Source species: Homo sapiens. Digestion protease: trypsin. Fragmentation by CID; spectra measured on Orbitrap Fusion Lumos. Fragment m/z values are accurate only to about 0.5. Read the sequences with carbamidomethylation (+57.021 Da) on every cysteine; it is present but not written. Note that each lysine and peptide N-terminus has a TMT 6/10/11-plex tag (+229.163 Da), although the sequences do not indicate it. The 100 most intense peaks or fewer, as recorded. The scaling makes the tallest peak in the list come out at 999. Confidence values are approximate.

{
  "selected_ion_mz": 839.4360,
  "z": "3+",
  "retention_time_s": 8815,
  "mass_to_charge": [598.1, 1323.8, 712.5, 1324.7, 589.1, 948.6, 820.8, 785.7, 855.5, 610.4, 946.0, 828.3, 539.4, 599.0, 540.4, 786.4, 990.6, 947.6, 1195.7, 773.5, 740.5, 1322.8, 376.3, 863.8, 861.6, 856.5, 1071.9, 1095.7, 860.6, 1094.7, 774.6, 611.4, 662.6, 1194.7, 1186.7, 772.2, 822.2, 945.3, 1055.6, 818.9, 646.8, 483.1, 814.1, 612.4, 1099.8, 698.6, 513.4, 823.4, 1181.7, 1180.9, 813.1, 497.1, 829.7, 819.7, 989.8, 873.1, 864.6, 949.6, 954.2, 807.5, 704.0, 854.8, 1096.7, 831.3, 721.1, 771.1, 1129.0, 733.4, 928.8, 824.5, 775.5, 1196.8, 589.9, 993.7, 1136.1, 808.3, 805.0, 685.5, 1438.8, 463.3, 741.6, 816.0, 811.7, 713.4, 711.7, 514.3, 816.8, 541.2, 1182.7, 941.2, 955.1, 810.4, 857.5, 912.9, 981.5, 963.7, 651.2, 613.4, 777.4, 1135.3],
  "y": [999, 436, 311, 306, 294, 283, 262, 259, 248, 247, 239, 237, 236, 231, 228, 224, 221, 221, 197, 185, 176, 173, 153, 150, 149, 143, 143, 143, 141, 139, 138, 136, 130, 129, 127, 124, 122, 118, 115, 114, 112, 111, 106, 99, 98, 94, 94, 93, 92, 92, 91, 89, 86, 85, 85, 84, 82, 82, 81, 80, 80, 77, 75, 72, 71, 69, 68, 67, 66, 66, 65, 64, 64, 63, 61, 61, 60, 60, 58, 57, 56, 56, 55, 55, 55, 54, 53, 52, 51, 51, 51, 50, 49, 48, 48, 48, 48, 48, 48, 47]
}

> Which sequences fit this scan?
GLIVQDHSDPMFSSYAYK - high

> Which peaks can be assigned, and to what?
[(376.3, "y1"), (497.1, "b7^2+"), (513.4, "b3"), (539.4, "y2"), (598.1, "b9^2+"), (610.4, "y3"), (740.5, "b5"), (741.6, "b5 13C"), (773.5, "y4"), (785.7, "b12^2+"), (855.5, "b6"), (856.5, "b6 13C"), (860.6, "y5"), (947.6, "y6"), (954.2, "b15^2+"), (989.8, "b16^2+"), (1094.7, "y7"), (1194.7, "b9"), (1322.8, "y9")]

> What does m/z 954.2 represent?
That's b15^2+ at m/z 954.2, in other words the first 15 residues (GLIVQDHSDPMFSSY), charge 2+.

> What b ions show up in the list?
b3, b5, b6, b7, b9, b12, b15 and b16.

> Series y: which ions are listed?
y1, y2, y3, y4, y5, y6, y7 and y9.